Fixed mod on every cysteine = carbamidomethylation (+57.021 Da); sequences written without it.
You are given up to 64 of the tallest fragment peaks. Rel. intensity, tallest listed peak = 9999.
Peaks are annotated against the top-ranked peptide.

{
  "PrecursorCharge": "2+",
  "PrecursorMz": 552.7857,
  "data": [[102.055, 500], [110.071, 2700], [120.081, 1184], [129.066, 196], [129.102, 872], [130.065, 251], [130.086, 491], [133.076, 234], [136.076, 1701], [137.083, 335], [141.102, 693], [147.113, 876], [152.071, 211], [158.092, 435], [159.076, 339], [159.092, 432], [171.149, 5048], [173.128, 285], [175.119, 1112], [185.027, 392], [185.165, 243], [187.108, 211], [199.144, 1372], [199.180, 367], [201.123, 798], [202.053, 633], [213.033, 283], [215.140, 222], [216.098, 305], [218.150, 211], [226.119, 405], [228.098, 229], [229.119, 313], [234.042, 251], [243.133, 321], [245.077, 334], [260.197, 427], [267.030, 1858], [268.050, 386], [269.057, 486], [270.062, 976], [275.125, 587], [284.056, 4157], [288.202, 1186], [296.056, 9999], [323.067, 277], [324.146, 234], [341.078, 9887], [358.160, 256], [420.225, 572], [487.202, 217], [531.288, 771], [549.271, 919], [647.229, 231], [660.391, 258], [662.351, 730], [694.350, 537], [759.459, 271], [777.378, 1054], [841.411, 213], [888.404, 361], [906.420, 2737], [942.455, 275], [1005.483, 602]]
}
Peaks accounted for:
immonium E: 102.055
y1-H2O: 129.102
y1-NH3: 130.086
y1: 147.113
a2: 171.149
b2: 199.144
y2: 260.197
int(EDI): 358.160
y3: 420.225
int(EDIE): 487.202
y4: 549.271
y5: 662.351
y6: 777.378
y7-H2O: 888.404
y7: 906.420
y8: 1005.483
Proposed sequence: VVEDIECLK 99%
PTMs: only the fixed ones
Elemental formula: C47H81N11O17S
Error: +3.2 ppm
Explained intensity: 26%
Backbone bonds with an ion: 8 of 8
Protein: NADH dehydrogenase [ubiquinone] 1 alpha subcomplex subunit 10, mitochondrial (ndufa10, Q6PBM0)
Stretches of unproven order: none

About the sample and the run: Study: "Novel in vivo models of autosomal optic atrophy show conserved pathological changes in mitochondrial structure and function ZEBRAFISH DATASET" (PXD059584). The origin of the sample is Danio rerio. Conditions of this sample: material: larval heads. The enzyme used for digestion was trypsin. Instrument for these spectra: Q Exactive. Peaks come from MaxQuant's processed lists, in which most multiply charged fragments are given as 1+.